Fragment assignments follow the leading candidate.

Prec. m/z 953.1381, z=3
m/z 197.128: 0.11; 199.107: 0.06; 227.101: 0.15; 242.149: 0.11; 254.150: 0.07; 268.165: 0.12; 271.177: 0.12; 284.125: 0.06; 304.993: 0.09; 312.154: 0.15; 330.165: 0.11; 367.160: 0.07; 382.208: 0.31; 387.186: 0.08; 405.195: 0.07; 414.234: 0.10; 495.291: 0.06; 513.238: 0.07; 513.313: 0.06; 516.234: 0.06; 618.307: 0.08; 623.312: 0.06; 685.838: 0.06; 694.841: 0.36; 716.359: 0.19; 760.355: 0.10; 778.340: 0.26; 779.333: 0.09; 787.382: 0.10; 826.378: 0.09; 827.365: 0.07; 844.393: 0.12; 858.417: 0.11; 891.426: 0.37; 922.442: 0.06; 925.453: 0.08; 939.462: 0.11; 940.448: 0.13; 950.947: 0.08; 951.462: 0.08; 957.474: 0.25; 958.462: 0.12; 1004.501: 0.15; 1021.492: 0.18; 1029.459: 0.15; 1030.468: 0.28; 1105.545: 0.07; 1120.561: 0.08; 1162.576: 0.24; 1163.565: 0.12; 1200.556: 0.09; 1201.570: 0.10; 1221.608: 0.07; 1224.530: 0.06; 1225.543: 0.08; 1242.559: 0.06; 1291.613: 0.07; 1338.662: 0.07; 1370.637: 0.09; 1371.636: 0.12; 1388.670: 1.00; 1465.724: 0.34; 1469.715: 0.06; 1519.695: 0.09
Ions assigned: y3 +EEK (405.195), y5 +NV (618.307), y6 +C[+57.0215] (778.340), y7 +I (891.426), y8 +I (1004.501), y9 +T (1105.545), y10 +G (1162.576), y11 +E (1291.613), y12 +P (1388.670), y12++ (694.841), y13 +M (1519.695), y13++ (760.355), y17++ (950.947), b4 (414.234), b8 (844.393), b9 +L (957.474), b13 (1338.662), b14 +M (1469.715), y3-H2O (387.186), y12-H2O (1370.637), y12-NH3 (1371.636), y12-H2O++ (685.838), b3-H2O (268.165), b5-H2O (495.291), b8-H2O (826.378), b8-NH3 (827.365), b9-H2O (939.462), b9-NH3 (940.448), internal-PV (197.128), internal-PE-CO (199.107), internal-PE (227.101), internal-LQ (242.149), internal-PVG (254.150), internal-PVGQ (382.208)
Proposed sequence: ATLQVGNC[+57.0215]LPVGQMPEGTIIC[+57.0215]NVEEK
Estimated confidence: secure
Not ruled out: none
Elemental formula: C120H201N33O41S3
Error: +3.7 ppm
Explained intensity: 62%
Bonds covered: 13 of 25
Neutral mass: 2856.392 Da

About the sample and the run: The protease here was trypsin. Spectra were acquired by HCD fragmentation; the instrument was Q Exactive HF-X.